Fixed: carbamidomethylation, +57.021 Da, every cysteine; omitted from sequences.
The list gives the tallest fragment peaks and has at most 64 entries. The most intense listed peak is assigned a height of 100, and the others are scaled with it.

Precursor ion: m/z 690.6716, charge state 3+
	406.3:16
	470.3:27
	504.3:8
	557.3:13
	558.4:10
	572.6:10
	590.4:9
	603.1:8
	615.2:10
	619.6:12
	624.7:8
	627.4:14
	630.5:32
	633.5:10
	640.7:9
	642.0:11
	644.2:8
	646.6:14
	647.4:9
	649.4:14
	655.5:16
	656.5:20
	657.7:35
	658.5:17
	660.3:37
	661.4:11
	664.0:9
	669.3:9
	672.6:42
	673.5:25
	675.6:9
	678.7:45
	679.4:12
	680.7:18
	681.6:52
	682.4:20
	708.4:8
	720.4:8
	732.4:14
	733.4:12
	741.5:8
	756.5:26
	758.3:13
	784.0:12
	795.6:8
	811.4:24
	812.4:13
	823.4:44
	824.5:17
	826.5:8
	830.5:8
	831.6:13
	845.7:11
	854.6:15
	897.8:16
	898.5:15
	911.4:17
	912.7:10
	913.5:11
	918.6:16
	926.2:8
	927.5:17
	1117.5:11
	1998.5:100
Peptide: KLSGAGIEPQYDPSTYKTD (probable)
Mods: none
Monoisotopic mass: 2068.9953 Da
Mass error: -1.1 ppm
Share of listed intensity explained: 24%
Bonds covered: 7 of 18
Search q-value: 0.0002
Order not fixed by the main ion series: K1-E8, P9-Y11, S14-Y16
Peak labels:
  406.3 y7++
  572.6 b11++
  627.4 y5 or b7
  630.5 b12++
  646.6 b18+++
  657.7 y11++
  678.7 b13++
  756.5 b8
  811.4 y7
  812.4 y7 isotope
  854.6 b16++
  918.6 b17++
  926.2 y8

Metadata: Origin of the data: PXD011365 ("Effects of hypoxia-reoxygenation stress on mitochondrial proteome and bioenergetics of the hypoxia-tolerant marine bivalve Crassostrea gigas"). Sample from Magallana gigas. Sample conditions: material: gill mitochondria; extract: phosphoprotein-enriched mitochondrial proteins. Protein digestion was performed with trypsin. The fragment scans are low resolution (about ±0.5 m/z).